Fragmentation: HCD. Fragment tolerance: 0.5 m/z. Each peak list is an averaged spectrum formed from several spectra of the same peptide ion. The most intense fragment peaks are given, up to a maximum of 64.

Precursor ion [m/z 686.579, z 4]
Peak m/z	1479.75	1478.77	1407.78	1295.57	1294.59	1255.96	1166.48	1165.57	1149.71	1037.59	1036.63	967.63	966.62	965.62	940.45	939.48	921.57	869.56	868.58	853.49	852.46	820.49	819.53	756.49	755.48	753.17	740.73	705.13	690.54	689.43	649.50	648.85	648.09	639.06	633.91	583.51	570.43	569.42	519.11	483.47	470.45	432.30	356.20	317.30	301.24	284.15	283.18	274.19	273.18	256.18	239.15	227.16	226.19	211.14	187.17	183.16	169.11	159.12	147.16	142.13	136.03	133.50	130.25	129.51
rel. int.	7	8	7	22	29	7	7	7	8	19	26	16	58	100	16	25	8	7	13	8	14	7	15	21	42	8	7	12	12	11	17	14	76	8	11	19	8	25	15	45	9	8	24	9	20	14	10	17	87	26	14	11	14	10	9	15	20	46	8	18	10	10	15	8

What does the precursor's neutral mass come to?
2742.287 Da, from (m/z − 1.00728) × 4.

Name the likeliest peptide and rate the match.
NWPQYYHYSPEEIAPIWHDGIK, probability 99%

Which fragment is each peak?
[(965.62, "y8+"), (273.18, "a2+"), (966.62, "y8+ M+1"), (159.12, "imm. W"), (483.47, "y8++"), (755.48, "y6+"), (1036.63, "y9+"), (569.42, "y5+"), (756.49, "y6+ M+1"), (301.24, "b2+"), (1037.59, "y9+ M+1"), (519.11, "y9++"), (852.46, "b6+"), (284.15, "b2-NH3+"), (868.58, "y7+"), (689.43, "b5+"), (283.18, "b2-H2O+"), (136.03, "imm. Y"), (317.30, "y3+"), (570.43, "y5+ M+1"), (432.30, "y4+"), (753.17, "y13++"), (1149.71, "y10+"), (147.16, "y1+"), (853.49, "b6+ M+1"), (869.56, "y7+ M+1"), (1407.78, "y12+")]

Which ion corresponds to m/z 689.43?
The annotation at m/z 689.43 is b5+, which stands for the first 5 residues (NWPQY), charge 1+.